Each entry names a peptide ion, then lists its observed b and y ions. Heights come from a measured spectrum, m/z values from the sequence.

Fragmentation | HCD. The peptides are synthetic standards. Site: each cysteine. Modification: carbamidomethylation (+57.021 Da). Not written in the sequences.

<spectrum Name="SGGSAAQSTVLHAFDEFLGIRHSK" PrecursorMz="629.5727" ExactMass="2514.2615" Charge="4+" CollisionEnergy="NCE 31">
<productMz>145.0608 147.1128 202.0822 289.1143 360.1514 405.7509 543.8063 624.0038 653.0145 674.8541 695.7007 697.4104 710.3726 719.3798 743.0588 778.9020 791.0766 835.4441 884.9783 935.5021 957.5629 979.0181</productMz>
<h>62 38 40 22 13 12 16 23 59 15 48 35 42 77 53 38 25 39 27 21 30 100</h>
<ion>"b2" "y1" "b3" "b4" "b5" "y7^2" "y9^2" "y16^3" "y17^3" "y11^2" "y18^3" "y6" "y12^2" "y19^3" "y20^3" "y13^2" "y22^3" "y14^2" "y15^2" "y16^2" "y8" "y17^2"</ion>
</spectrum>

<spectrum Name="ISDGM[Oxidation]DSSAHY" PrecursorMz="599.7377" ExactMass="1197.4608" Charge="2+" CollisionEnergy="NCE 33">
<productMz>182.0812 201.1234 316.1503 319.1401 373.1718 390.1772 413.6554 442.1662 477.2092 499.6796 520.2072 543.1957 564.2413 679.2682 826.3036 883.3251 998.3520 1085.3840</productMz>
<h>11 41 5 100 2 23 9 6 25 3 2 9 51 58 13 49 55 88</h>
<ion>"y1" "b2" "b3" "y2" "b4" "y3" "y7^2" "y8^2" "y4" "y9^2" "b5" "y10^2" "y5" "y6" "y7" "y8" "y9" "y10"</ion>
</spectrum>

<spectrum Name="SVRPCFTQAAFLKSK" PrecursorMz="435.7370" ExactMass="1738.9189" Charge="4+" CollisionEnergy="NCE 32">
<productMz>147.1128 159.1128 172.1080 187.1077 234.1448 238.1656 300.6497 311.6998 343.2088 347.2183 362.2398 374.1840 382.7369 424.7078 446.7662 475.3239 488.7371 497.2900 518.6134 524.2557 570.8242 600.2922 622.3923 693.4294 699.3659 747.3607 764.4665 848.4083 892.5251 993.5728</productMz>
<h>26 100 13 19 37 2 10 17 24 15 38 6 10 23 4 48 6 12 4 8 2 62 59 42 6 28 46 7 5 5</h>
<ion>"y1" "y4^3" "b3^2" "b2" "y2" "y4^2" "b5^2" "y5^2" "b3" "y6^2" "y3" "b6^2" "y7^2" "b7^2" "y8^2" "y4" "b8^2" "y9^2" "y13^3" "b9^2" "y10^2" "b5" "y5" "y6" "y12^2" "b6" "y7" "b7" "y8" "y9"</ion>
</spectrum>

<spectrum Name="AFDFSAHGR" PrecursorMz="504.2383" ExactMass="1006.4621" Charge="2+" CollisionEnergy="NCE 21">
<productMz>175.1190 219.1128 232.1404 264.1379 334.1397 337.6721 369.1993 395.1855 440.2365 468.7198 481.2082 527.2685 568.2402 639.2773 674.3369 776.3362 789.3638 833.3577 936.4323</productMz>
<h>3 41 17 1 52 24 20 65 25 43 6 60 6 4 41 8 100 2 1</h>
<ion>"y1" "b2" "y2" "y5^2" "b3" "y6^2" "y3" "y7^2" "y4" "y8^2" "b4" "y5" "b5" "b6" "y6" "b7" "y7" "b8" "y8"</ion>
</spectrum>

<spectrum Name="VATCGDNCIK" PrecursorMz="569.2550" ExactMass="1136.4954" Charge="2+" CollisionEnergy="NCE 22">
<productMz>147.1128 171.1128 260.1969 272.1605 420.2275 432.1911 433.6784 484.2022 489.2126 519.7208 534.2704 604.2396 649.2974 706.3188 718.2825 866.3495 878.3131 967.3972 991.3972 1038.4343</productMz>
<h>6 21 1 11 1 4 8 100 1 15 4 1 3 22 1 20 1 26 3 6</h>
<ion>"y1" "b2" "y2" "b3" "y3" "b4" "y7^2" "y8^2" "b5" "y9^2" "y4" "b6" "y5" "y6" "b7" "y7" "b8" "y8" "b9" "y9"</ion>
</spectrum>

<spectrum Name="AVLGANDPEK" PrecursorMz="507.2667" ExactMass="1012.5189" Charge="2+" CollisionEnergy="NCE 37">
<productMz>147.1128 171.1128 276.1554 284.1969 341.2183 373.2082 422.2140 488.2351 602.2780 673.3151 730.3366 843.4207 942.4891</productMz>
<h>10 53 7 2 1 100 1 10 9 13 68 34 1</h>
<ion>"y1" "b2" "y2" "b3" "b4" "y3" "y8^2" "y4" "y5" "y6" "y7" "y8" "y9"</ion>
</spectrum>

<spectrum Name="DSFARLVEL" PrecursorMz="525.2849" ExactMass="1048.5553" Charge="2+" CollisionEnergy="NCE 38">
<productMz>132.1019 203.0663 261.1445 289.1401 345.6821 350.1347 360.2129 421.1718 577.2729 629.3981 690.3569 700.4352 789.4254 847.5036 918.4680 934.5356</productMz>
<h>87 26 6 6 1 8 2 6 100 22 75 83 49 74 44 3</h>
<ion>"y1" "b2" "y2" "b5^2" "b6^2" "b3" "y3" "b4" "b5" "y5" "b6" "y6" "b7" "y7" "b8" "y8"</ion>
</spectrum>

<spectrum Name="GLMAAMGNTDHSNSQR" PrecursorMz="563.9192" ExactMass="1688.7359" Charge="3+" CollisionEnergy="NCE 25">
<productMz>171.1128 302.1533 373.1904 444.2275 504.2525 529.7341 558.2449 575.2680 591.2845 623.7651 650.7741 659.2836 694.8022 728.3434 760.3224 1115.4824</productMz>
<h>8 16 8 6 1 3 53 2 1 54 3 90 100 2 56 1</h>
<ion>"b2" "b3" "b4" "b5" "y4" "y9^2" "y10^2" "b6" "y5" "y11^2" "b13^2" "y12^2" "y13^2" "y6" "y14^2" "y10"</ion>
</spectrum>

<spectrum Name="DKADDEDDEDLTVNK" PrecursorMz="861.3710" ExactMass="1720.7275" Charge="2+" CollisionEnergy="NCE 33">
<productMz>147.1128 244.1292 261.1557 315.1663 360.2242 430.1932 461.2718 545.2202 574.3559 803.8575 933.4524 1048.4794 1148.3862 1177.5219 1407.5758 1461.5863 1478.6129</productMz>
<h>46 58 100 33 32 17 31 19 35 20 16 26 24 19 18 19 42</h>
<ion>"y1" "b2" "y2" "b3" "y3" "b4" "y4" "b5" "y5" "y14^2" "y8" "y9" "b10" "y10" "y12" "b13" "y13"</ion>
</spectrum>

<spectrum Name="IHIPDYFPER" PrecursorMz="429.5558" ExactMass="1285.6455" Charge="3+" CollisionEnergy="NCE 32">
<productMz>175.1190 201.1108 251.1503 274.6450 288.6606 304.1616 364.2343 370.1923 401.2143 548.2827 576.3140 739.3774 826.3730</productMz>
<h>31 11 34 1 1 10 43 1 100 10 12 15 1</h>
<ion>"y1" "y3^2" "b2" "y4^2" "b5^2" "y2" "b3" "b6^2" "y3" "y4" "b5" "b6" "y6"</ion>
</spectrum>

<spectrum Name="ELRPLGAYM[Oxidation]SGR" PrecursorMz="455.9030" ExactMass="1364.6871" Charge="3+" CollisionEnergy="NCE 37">
<productMz>175.1190 232.1404 233.6076 243.1339 315.1392 319.1725 369.2189 399.2350 466.2079 496.2878 562.2875 609.3719 629.2712 666.3933 737.4304 757.3298 900.4938</productMz>
<h>36 20 2 2 6 100 2 28 69 4 4 5 20 44 44 4 7</h>
<ion>"y1" "y2" "y4^2" "b2" "y5^2" "y3" "b7^2" "b3" "y4" "b4" "y10^2" "b5" "y5" "b6" "b7" "y7" "b8"</ion>
</spectrum>

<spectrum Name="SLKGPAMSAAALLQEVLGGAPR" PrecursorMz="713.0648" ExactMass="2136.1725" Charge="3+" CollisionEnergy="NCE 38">
<productMz>175.1190 201.1234 242.1499 272.1717 400.2303 457.2518 493.2604 570.3358 669.4042 685.3702 798.4468 926.5054 985.5135 1039.5895 1098.5975</productMz>
<h>35 32 14 50 24 100 17 78 52 17 55 70 24 33 28</h>
<ion>"y1" "b2" "b5^2" "y2" "y4" "y5" "b11^2" "y6" "y7" "b7" "y8" "y9" "b11" "y10" "b12"</ion>
</spectrum>